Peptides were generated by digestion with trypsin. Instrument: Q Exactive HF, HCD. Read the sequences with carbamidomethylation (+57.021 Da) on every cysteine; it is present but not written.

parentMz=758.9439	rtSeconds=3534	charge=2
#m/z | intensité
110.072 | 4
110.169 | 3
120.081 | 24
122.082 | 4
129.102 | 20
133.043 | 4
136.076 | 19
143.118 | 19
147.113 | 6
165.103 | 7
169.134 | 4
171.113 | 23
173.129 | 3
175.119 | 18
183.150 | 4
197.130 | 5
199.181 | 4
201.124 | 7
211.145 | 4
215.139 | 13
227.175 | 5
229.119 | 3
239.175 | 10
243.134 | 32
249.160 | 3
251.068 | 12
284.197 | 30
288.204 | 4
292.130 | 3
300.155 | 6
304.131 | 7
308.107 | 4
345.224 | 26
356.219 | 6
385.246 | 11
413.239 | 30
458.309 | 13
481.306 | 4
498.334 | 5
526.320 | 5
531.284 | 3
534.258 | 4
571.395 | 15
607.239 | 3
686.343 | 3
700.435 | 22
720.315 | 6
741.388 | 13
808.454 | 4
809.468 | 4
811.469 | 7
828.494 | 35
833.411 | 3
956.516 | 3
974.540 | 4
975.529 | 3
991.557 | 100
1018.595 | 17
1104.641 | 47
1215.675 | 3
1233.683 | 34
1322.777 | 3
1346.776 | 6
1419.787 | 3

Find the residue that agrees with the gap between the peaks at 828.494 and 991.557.
The spacing of 163.063 matches tyrosine (Y), whose residue mass is 163.063.

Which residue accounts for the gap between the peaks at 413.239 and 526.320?
The peaks are 113.081 apart, matching leucine or isoleucine (L/I) with residue mass 113.084.

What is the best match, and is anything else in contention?
GLLEIYQELLGLR
How sure: 99%
Also possible: none in contention

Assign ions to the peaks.
imm. Y at 136.08, a2 at 143.12, b2 at 171.11, y1 at 175.12, internal LL-CO at 199.18, internal LE-CO at 215.14, internal LL at 227.18, internal LE at 243.13, b3 at 284.20, y2 at 288.20, internal YQ at 292.13, y3 at 345.22, internal LLE at 356.22, a4 at 385.25, b4 at 413.24, y4 at 458.31, b5 at 526.32, internal EIYQ at 534.26, y5 at 571.40, y6 at 700.44, y7-NH3 at 811.47, y7 at 828.49, y8-NH3 at 974.54, y8 at 991.56, y9 at 1104.64, y10-H2O at 1215.68, y10 at 1233.68, y11 at 1346.78

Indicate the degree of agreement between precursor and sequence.
The calculated m/z is 758.9403, so the error is +4.7 ppm.

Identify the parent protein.
Peptidase M3A/M3B catalytic domain-containing protein (PMEA_00014028, A0AAU9WYL3, Pocillopora meandrina), residues 348 to 360.

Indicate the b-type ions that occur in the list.
b2, b3, b4 and b5.

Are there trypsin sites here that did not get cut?
None present.